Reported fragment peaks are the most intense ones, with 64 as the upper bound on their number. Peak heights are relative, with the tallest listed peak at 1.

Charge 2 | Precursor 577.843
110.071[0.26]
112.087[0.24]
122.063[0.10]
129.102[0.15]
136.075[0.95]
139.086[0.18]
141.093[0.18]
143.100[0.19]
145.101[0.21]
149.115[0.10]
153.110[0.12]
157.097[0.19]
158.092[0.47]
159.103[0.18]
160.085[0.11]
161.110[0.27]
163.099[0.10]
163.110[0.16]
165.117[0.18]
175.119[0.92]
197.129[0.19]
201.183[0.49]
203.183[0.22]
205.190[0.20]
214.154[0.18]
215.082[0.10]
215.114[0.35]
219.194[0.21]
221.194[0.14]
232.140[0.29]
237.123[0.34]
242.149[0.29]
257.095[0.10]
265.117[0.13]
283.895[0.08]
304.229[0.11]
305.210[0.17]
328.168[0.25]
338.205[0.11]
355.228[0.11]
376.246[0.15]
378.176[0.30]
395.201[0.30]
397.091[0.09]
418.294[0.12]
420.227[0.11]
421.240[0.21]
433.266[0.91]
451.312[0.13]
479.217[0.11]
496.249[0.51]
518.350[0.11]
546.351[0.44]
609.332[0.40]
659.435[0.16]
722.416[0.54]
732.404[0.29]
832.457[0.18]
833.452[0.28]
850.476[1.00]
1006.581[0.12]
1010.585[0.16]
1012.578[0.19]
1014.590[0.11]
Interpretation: [+304.2054]-QLLTYGR (firm)
Molecular formula: C45[13C]7H87N14[15N]O14 | Intensity explained: 46%
Marked peaks:
* 136.075 = immonium Y
* 175.119 = y1+
* 433.266 = b1+
* 722.416 = y6+
* 496.249 = y4+
* 158.092 = y1-NH3+
* 546.351 = b2+
* 609.332 = y5+
* 215.114 = y2-NH3+
* 237.123 = internal TY-CO
* 395.201 = y3+
* 378.176 = y3-NH3+
* 232.140 = y2+
* 112.087 = immonium R-NH3
* 305.210 = whole tag
* 659.435 = b3+
* 265.117 = internal TY
* 479.217 = y4-NH3+

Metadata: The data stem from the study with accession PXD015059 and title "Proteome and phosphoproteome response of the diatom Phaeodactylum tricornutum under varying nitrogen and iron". The biological material was derived from Phaeodactylum tricornutum. For these measurements the instrument was LTQ Orbitrap Velos.